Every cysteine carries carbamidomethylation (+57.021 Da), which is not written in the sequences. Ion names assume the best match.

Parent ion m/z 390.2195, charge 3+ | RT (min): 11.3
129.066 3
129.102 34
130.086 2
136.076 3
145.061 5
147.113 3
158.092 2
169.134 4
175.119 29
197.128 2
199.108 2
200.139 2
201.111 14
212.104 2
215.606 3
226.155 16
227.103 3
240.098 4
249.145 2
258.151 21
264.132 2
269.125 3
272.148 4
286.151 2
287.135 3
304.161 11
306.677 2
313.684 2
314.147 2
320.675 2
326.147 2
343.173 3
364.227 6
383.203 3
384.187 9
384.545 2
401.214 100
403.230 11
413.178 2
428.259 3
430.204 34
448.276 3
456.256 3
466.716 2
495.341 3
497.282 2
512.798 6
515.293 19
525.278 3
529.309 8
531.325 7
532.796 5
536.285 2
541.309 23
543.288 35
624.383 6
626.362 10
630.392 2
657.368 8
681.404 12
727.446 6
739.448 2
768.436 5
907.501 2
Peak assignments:
175.119: y1 +R
304.161: y2 +E
401.214: y3 +P
201.111: y3++
529.309: y4 +K
626.362: y5 +P
313.684: y5++
739.448: y6 +L
448.276: y7++ +R
512.798: y8++ +E
541.309: y9++ +G
145.061: b2 +SG
430.204: b4 +ER
215.606: b4++
543.288: b5 +L
272.148: b5++
320.675: b6++ +P
768.436: b7 +K
158.092: y1-NH3
286.151: y2-H2O
287.135: y2-NH3
383.203: y3-H2O
384.187: y3-NH3
532.796: y9-NH3++
413.178: b4-NH3
525.278: b5-H2O
515.293: a5
384.545: parent-NH3+++
199.108: PE-CO internal
226.155: PK internal
227.103: PE internal
343.173: GER internal
456.256: GERL internal
495.341: RLPK internal
Leading candidate: SGERLPKPER, probability 0.99
Elemental formula: C49H85N17O16
Mass error: +0.6 ppm
Share of listed intensity explained: 70%
Bonds covered: 9 of 9
Organism: Homo sapiens
Observed mass: 1167.637 Da

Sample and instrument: Sampled organism(s): Homo sapiens. Conditions of this sample: clinical group: histologically normal; time: adult; material: natural killer cells; extract: basic reversed-phase peptide fractionation; method: basic reversed-phase fractionation, LTQ Orbitrap Elite; fraction: 02. Fragmentation | HCD.